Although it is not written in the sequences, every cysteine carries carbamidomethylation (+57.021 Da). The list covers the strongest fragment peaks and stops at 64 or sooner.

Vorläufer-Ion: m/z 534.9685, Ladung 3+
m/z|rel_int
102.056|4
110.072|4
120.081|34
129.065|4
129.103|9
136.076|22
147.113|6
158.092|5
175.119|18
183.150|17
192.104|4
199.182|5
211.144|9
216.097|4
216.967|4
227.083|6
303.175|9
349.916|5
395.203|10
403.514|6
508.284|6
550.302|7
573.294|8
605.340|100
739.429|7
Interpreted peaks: 605.340 -> y5; 136.076 -> Imm-Y; 175.119 -> y1; 183.150 -> int PL-CO; 395.203 -> y3; 211.144 -> int PL; 303.175 -> y5(2+); 508.284 -> y4; 158.092 -> y1-NH3; 102.056 -> Imm-E; 216.097 -> b2
Interpretation: NTVQETLLVPLYGR
Certainty: fairly high
Modifications: none | Share of listed intensity explained: 66% | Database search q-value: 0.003 | Protein: Leucine carboxyl methyltransferase (TPHV1_90042, A0A0B7GY22) | Protein positions: 9-22 | Observed mass: 1601.884 Da | Order not shown by the fragments: N1-T2, V3-V9, Y12-G13

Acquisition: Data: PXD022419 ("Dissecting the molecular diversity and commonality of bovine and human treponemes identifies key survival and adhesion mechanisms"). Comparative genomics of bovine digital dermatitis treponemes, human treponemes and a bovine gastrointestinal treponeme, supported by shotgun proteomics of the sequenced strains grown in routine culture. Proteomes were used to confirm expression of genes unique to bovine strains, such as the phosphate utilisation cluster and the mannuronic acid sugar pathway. Proteins were subjected to digestion with trypsin. The instrument in this experiment was Q Exactive.